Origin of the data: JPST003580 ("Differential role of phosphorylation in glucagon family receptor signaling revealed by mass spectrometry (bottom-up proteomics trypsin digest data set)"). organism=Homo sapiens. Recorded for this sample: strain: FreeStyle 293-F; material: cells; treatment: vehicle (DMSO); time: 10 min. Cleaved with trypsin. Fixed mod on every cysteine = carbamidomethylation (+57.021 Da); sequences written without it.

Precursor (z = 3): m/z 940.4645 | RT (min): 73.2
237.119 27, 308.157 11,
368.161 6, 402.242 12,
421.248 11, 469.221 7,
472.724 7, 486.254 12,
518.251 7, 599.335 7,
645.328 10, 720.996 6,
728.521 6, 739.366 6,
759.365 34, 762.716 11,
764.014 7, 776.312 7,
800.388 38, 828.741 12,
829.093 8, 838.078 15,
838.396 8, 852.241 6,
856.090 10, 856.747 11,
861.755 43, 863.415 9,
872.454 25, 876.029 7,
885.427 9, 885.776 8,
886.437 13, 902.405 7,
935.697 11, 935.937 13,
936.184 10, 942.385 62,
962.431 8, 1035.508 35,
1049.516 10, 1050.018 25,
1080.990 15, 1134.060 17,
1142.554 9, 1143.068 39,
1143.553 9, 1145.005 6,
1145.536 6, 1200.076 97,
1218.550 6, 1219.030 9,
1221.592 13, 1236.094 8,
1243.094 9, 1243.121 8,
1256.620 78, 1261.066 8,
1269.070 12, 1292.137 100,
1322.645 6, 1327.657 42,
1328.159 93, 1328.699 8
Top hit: VGTDLLEEEITKFEEHVQSVDIAAF (0.90)
Mods: none
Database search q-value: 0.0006
From protein: Elongation factor 1-delta (EEF1D, P29692)
Position in protein: 254-278
Organism: Homo sapiens
Neutral mass: 2818.372 Da
Termini: one end was not made by the enzyme
Assignments:
237.119 27 <y2>, 308.157 11 <y3>,
368.161 6 <?>, 402.242 12 <?>,
421.248 11 <y4>, 469.221 7 <?>,
472.724 7 <?>, 486.254 12 <b5>,
518.251 7 <y5-H2O>, 599.335 7 <b6>,
645.328 10 <?>, 720.996 6 <?>,
728.521 6 <?>, 739.366 6 <?>,
759.365 34 <?>, 762.716 11 <?>,
764.014 7 <?>, 776.312 7 <?>,
800.388 38 <?>, 828.741 12 <?>,
829.093 8 <?>, 838.078 15 <?>,
838.396 8 <?>, 852.241 6 <?>,
856.090 10 <?>, 856.747 11 <?>,
861.755 43 <?>, 863.415 9 <?>,
872.454 25 <?>, 876.029 7 <?>,
885.427 9 <?>, 885.776 8 <?>,
886.437 13 <?>, 902.405 7 <?>,
935.697 11 <?>, 935.937 13 <b16²⁺>,
936.184 10 <?>, 942.385 62 <?>,
962.431 8 <?>, 1035.508 35 <?>,
1049.516 10 <b18²⁺>, 1050.018 25 <b18²⁺ isotope>,
1080.990 15 <?>, 1134.060 17 <b20-NH3²⁺>,
1142.554 9 <b20²⁺>, 1143.068 39 <?>,
1143.553 9 <?>, 1145.005 6 <?>,
1145.536 6 <?>, 1200.076 97 <b21²⁺>,
1218.550 6 <?>, 1219.030 9 <?>,
1221.592 13 <?>, 1236.094 8 <?>,
1243.094 9 <?>, 1243.121 8 <?>,
1256.620 78 <b22²⁺>, 1261.066 8 <?>,
1269.070 12 <?>, 1292.137 100 <b23²⁺>,
1322.645 6 <?>, 1327.657 42 <b24²⁺>,
1328.159 93 <b24²⁺ isotope>, 1328.699 8 <b12>